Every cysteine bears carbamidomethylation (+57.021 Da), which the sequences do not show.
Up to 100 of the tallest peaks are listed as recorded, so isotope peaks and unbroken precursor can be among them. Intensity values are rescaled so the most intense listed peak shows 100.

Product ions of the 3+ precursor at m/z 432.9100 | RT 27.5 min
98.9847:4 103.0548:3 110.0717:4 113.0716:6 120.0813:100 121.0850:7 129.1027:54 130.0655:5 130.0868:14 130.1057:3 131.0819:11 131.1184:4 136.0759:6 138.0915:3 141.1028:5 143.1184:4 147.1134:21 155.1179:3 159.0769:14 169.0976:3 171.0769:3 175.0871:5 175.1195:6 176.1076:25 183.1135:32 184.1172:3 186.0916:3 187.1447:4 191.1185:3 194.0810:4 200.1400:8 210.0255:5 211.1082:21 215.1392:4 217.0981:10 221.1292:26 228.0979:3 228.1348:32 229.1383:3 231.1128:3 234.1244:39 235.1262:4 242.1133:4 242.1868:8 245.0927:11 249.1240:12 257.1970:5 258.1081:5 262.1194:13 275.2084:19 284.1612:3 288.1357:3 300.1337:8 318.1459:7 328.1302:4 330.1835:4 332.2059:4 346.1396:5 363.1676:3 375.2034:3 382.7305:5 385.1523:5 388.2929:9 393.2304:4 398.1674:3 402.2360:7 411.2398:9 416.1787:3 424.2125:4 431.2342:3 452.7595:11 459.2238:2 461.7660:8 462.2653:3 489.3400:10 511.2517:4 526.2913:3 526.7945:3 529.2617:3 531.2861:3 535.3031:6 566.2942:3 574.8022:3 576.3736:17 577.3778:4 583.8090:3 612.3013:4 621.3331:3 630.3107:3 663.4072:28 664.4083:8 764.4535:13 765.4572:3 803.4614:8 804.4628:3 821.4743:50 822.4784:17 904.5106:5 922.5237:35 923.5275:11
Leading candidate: LNFTGTSSTLKK
Estimated confidence: 0.99
Alternatives: -
Elemental formula: C57H97N15O19 | Precursor mass error: -0.3 ppm | Intensity explained: 74% | Cleavages seen: 10 of 11 | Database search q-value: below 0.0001 | Source protein: CS domain-containing protein (FUG_LOCUS296754, A0A2H3H1J7) | Location: 48-59 | Protein's organism: Gibberella zeae
Annotated peaks: F immonium at 120.0813; F immonium 13C at 121.0850; y1-H2O at 129.1027; y1-NH3 at 130.0868; y1-H2O 13C at 130.1057; internal TG-CO at 131.0819; y1 at 147.1134; internal TG at 159.0769; internal TL-CO at 187.1447; a2 at 200.1400; b2-NH3 at 211.1082; internal TL at 215.1392; internal FT-CO at 221.1292; b2 at 228.1348; b2 13C at 229.1383; internal FT-H2O at 231.1128; internal NF-CO at 234.1244; internal NF-CO 13C at 235.1262; internal LK at 242.1868; internal FT at 249.1240; y2-H2O at 257.1970; internal NF at 262.1194; y2 at 275.2084; y6 2+ at 332.2059; internal NFT at 363.1676; b3 at 375.2034; y7 2+ at 382.7305; y3 at 388.2929; y8-H2O 2+ at 402.2360; y8 2+ at 411.2398; y9-H2O 2+ at 452.7595; b4-NH3 at 459.2238; y9 2+ at 461.7660; y9 2+ 13C at 462.2653; y4 at 489.3400; y10-H2O 2+ at 526.2913; y10-H2O 2+ 13C at 526.7945; y10 2+ at 535.3031; y5 at 576.3736; y5 13C at 577.3778; y11-NH3 2+ at 583.8090; y6 at 663.4072; y6 13C at 664.4083; y7 at 764.4535; y7 13C at 765.4572; y8-H2O at 803.4614; y8-H2O 13C at 804.4628; y8 at 821.4743; y8 13C at 822.4784; y9-H2O at 904.5106; y9 at 922.5237; y9 13C at 923.5275

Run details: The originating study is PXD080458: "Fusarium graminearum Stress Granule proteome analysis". The biological source of the sample is Fusarium graminearum. Recorded for this sample: extract: stress granule-enriched fraction. Enzyme used for proteolysis: trypsin. Measured on Q Exactive.